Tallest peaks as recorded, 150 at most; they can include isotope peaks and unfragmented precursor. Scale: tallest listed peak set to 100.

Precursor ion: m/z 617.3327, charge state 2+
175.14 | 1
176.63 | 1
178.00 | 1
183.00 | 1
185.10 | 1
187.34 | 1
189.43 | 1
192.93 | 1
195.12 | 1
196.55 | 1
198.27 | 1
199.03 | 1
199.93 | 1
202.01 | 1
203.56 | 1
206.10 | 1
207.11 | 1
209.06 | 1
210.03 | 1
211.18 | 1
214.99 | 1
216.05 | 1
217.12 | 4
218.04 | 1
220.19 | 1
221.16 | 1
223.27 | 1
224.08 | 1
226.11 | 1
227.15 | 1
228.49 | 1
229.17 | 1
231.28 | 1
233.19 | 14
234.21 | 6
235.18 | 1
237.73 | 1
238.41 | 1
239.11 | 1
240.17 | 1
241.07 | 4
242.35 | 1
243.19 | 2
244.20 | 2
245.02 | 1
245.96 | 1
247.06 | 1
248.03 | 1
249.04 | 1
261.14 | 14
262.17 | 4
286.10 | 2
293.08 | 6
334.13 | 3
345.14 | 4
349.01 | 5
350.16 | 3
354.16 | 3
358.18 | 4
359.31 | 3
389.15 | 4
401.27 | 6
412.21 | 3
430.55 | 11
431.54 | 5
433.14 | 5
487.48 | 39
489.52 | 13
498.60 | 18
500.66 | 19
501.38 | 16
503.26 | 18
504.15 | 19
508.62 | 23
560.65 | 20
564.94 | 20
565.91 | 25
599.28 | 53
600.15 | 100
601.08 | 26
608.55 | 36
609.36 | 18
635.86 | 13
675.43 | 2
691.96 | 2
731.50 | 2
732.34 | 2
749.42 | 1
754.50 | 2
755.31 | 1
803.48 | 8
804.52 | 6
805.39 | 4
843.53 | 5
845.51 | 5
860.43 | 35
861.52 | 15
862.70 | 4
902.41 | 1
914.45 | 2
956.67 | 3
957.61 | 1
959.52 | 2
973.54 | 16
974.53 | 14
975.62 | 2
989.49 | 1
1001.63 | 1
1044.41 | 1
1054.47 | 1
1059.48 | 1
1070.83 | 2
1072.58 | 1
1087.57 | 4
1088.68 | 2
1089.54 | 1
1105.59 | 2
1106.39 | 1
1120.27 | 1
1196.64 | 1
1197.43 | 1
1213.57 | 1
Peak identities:
389.15	y3
503.26	y4
803.48	y6
860.43	y7
973.54	y8
487.48	y8^2
560.65	y9^2
261.14	b2
845.51	b7
959.52	b8
1087.57	b9
843.53	y7-17
233.19	a2
608.55	precursor-18^2
861.52	y7 M+1
1088.68	b9 M+1
ID: LFIGD[+57.0215]QNNKK (75%)

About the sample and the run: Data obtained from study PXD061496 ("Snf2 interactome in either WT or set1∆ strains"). Species sampled: Saccharomyces cerevisiae. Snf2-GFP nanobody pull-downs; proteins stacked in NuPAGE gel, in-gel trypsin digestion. Conditions of this sample: material: Snf2-GFP affinity purification; extract: GFP nanobody pull-down, in-gel trypsin digest. The digesting enzyme was trypsin. Spectrometer: Orbitrap Fusion. Fragment masses are of low resolution, good to about 0.5 m/z.